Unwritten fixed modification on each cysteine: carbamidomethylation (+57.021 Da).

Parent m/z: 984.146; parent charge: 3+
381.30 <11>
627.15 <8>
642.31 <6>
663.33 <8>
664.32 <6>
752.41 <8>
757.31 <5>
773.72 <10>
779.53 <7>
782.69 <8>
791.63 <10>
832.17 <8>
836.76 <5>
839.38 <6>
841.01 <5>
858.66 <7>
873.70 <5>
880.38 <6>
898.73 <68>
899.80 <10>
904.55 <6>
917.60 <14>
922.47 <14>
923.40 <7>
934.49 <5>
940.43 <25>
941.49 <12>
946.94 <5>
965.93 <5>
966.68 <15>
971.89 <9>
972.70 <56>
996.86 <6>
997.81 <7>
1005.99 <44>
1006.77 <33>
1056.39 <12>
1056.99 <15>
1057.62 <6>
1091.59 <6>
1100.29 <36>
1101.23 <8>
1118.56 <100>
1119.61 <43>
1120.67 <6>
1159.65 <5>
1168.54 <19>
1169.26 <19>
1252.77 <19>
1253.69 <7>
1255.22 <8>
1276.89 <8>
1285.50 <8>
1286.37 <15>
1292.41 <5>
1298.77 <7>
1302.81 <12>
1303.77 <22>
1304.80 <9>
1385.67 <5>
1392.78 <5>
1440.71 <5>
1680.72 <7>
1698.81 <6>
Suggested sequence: LSLEGDHSTPPSAYGSVK(+6)PYTNFDAER(+6) (prob. 0.90)
Chemical formula: C117[13C]12H192N34O45 | Intensity explained: 49% | Backbone bonds with an ion: 9 of 26 | From protein: Annexin A2 (Anxa2, P07356) | Observed mass: 2949.416 Da | Residues whose order the peaks leave open: L1-D6, P10-V17, P19-T21, N22-D24, A25-E26
Explained peaks: 381.30 -> y3, 757.31 -> y6, 1118.56 -> y9, 1252.77 -> y10, 627.15 -> y10++, 1005.99 -> y18++, 1056.99 -> y19++, 1100.29 -> y20++, 1168.54 -> y21++, 779.53 -> y21+++, 752.41 -> b7, 839.38 -> b8, 940.43 -> b9, 1698.81 -> b17, 1285.50 -> b24++, 1385.67 -> b26++, 1159.65 -> y21-H2O++, 922.47 -> b9-H2O, 791.63 -> b16-H2O++, 841.01 -> b17-H2O++, 1276.89 -> b24-H2O++, 923.40 -> b9-H2O isotope, 941.49 -> b9 isotope, 1119.61 -> y9 isotope, 1253.69 -> y10 isotope

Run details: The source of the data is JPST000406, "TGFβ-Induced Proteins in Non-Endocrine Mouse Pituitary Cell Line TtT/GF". The sample analysed here came from Mus musculus. The sample: strain: TtT/GF; material: cultured cells; silac mix: vehicle (light) and SB431542 TGFβ receptor I inhibitor (heavy); fraction: fraction 5. The proteins had been digested by trypsin. Tandem mass spectra were obtained on LTQ Orbitrap. MS2 resolution: low (0.5 m/z tolerance).